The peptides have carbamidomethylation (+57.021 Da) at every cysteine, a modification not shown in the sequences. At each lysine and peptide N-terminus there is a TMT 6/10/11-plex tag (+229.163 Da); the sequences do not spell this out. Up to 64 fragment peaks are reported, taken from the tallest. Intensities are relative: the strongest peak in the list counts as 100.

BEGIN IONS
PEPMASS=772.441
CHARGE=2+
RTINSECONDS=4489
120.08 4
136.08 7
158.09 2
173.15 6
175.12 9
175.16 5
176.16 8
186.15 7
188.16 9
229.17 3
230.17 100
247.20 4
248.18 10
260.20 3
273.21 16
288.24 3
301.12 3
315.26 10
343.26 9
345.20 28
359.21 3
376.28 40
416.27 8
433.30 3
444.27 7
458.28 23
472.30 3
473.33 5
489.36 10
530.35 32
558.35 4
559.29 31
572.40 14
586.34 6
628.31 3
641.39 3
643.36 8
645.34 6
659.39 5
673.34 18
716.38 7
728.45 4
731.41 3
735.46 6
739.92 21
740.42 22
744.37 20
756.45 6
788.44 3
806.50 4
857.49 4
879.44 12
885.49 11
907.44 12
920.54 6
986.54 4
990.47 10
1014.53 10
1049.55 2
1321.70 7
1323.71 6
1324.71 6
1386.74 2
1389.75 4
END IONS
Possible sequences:
1. IDQGLEEPGK (0.99)
Mods: only the fixed ones | Chemical formula: C62[13C]8H116N14[15N]2O22 | Share of listed intensity explained: 44% | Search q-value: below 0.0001 | Protein: Nestin (Nes, Q6P5H2) | Location: 1390-1399 | Order taken from the database: none
Fragment annotation: 376.28 = y1; 433.30 = y2; 530.35 = y3; 659.39 = y4; 788.44 = y5; 343.26 = b1; 458.28 = b2; 586.34 = b3; 643.36 = b4; 756.45 = b5; 885.49 = b6; 1014.53 = b7; 416.27 = y2-17; 641.39 = y4-18; 315.26 = a1; 558.35 = a3; 728.45 = a5; 857.49 = a6; 986.54 = a7; 301.12 = int. DQG; 230.17 = tag ion

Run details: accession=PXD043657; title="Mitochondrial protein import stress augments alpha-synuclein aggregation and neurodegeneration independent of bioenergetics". The analysed material came from Mus musculus. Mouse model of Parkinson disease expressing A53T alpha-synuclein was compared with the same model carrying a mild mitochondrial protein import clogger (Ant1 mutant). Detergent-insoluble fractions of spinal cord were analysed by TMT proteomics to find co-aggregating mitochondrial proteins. Sample conditions: material: spinal cord, Triton X-100 insoluble fraction; extract: 0.5% Triton X-100 insoluble fraction. Digestion: trypsin. MS/MS acquired on Orbitrap Fusion Lumos.